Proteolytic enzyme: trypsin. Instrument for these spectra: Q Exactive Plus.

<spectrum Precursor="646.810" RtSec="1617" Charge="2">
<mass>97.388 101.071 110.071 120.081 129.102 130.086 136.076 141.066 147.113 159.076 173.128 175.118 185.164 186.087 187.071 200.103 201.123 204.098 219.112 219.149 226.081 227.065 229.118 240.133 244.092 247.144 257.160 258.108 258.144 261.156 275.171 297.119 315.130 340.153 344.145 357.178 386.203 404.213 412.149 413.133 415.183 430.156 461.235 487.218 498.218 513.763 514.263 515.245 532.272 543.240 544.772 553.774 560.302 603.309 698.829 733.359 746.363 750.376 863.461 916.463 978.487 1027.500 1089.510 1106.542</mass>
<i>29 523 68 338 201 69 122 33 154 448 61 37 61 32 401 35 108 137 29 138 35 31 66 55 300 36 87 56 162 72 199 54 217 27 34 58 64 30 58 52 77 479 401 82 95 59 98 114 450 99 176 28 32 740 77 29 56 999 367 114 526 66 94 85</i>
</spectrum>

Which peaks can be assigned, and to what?
147.113 y1; 275.171 y2; 404.213 y3; 461.235 y4; 532.272 y5; 603.309 y6; 750.376 y7; 863.461 y8; 978.487 y9; 1106.542 y10; 553.774 y10(2+); 187.071 b2; 315.130 b3; 430.156 b4; 543.240 b5; 129.102 y1-H2O; 130.086 y1-NH3; 257.160 y2-H2O; 258.144 y2-NH3; 386.203 y3-H2O; 514.263 y5-H2O; 515.245 y5-NH3; 1089.510 y10-NH3; 544.772 y10-H2O(2+); 297.119 b3-H2O; 412.149 b4-H2O; 413.133 b4-NH3; 159.076 a2; 200.103 int(AQ); 201.123 int(DL-CO); 219.112 int(FA); 229.118 int(DL); 244.092 int(QD); 258.108 int(EQ); 357.178 int(QDL); 101.071 imm Q; 120.081 imm F

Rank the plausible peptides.
DAQDLFAAGEQK
Confidence in the match: high, 99%
Lower-ranked matches: nothing close

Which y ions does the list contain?
y1, y2, y3, y4, y5, y6, y7, y8, y9 and y10.

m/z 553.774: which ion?
Identity of m/z 553.774: y10(2+) - the last 10 residues (QDLFAAGEQK), charge 2+.